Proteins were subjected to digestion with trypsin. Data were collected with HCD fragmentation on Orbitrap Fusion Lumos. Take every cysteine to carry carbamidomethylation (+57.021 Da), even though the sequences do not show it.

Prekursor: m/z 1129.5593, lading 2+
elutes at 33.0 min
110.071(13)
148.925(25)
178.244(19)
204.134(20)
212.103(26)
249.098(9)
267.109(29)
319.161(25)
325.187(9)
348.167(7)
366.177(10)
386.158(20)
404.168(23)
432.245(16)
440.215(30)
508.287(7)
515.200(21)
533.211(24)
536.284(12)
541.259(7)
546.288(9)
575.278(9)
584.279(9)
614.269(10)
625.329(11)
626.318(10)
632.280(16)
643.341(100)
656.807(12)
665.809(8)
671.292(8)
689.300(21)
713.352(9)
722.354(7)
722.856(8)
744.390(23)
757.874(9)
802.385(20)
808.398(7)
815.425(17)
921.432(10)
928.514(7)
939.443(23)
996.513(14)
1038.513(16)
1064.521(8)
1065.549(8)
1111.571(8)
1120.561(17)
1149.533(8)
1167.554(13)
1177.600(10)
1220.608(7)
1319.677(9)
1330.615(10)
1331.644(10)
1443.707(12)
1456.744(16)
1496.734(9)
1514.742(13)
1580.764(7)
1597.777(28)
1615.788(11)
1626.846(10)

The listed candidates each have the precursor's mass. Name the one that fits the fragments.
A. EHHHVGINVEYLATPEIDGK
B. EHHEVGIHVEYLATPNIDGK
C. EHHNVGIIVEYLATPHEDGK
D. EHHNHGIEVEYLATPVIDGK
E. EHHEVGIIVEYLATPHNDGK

B, i.e. EHHEVGIHVEYLATPNIDGK. Per candidate, the matched b and y ions number 6 for A, 31 for B, 5 for C, 6 for D and 11 for E.

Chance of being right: 99%
Identified fragments: 110.071 (imm H), 204.134 (y2), 212.103 (internal PN), 249.098 (b2-H2O), 267.109 (b2), 319.161 (y3), 325.187 (internal PNI), 348.167 (internal HEV-H2O), 366.177 (internal HEV), 386.158 (b3-H2O), 404.168 (b3), 432.245 (y4), 440.215 (internal PNID), 515.200 (b4-H2O), 533.211 (b4), 546.288 (y5), 575.278 (b10-H2O++), 584.279 (b10++), 614.269 (b5-H2O), 625.329 (y6-H2O), 626.318 (y6-NH3), 632.280 (b5), 643.341 (y6), 656.807 (b11-H2O++), 665.809 (b11++), 671.292 (b6-H2O), 689.300 (b6), 713.352 (b12-H2O++), 722.354 (b12++), 722.856 (b12++ isotope), 744.390 (y7), 757.874 (b13++), 802.385 (b7), 808.398 (b14++), 815.425 (y8), 921.432 (b8-H2O), 928.514 (y9), 939.443 (b8), 996.513 (y18++), 1038.513 (b9), 1120.561 (p-H2O++), 1167.554 (b10), 1220.608 (y11), 1319.677 (y12), 1330.615 (b11), 1443.707 (b12), 1456.744 (y13), 1496.734 (b13-H2O), 1514.742 (b13), 1597.777 (b14-H2O), 1615.788 (b14), 1626.846 (y15)